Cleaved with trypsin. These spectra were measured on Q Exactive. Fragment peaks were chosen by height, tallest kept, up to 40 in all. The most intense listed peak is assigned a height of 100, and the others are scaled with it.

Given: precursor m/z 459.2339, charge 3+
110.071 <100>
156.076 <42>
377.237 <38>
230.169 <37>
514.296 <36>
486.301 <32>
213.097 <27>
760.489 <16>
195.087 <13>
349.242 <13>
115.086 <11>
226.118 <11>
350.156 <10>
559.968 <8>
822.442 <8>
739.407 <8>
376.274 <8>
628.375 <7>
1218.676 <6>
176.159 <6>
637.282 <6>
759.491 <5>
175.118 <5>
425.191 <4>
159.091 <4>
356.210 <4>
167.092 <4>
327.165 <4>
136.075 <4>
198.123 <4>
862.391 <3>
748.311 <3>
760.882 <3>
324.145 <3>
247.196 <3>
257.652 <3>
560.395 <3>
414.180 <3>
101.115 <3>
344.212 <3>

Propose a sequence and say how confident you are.
1) (tmt)-FHPQTWHGH (high)

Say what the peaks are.
110.071 [imm H] | 156.076 [y1] | 159.091 [imm W] | 195.087 [y2-H2O] | 198.123 [internal-PQ-CO] | 213.097 [y2] | 226.118 [internal-PQ] | 230.169 [cleaved tag] | 257.652 [b2++] | 324.145 [internal-WH] | 327.165 [internal-PQT] | 349.242 [a1] | 350.156 [y3] | 377.237 [b1] | 425.191 [internal-TWH] | 486.301 [a2] | 514.296 [b2] | 637.282 [y5] | 739.407 [b4] | 748.311 [y6-NH3] | 822.442 [b5-H2O] | 862.391 [y7]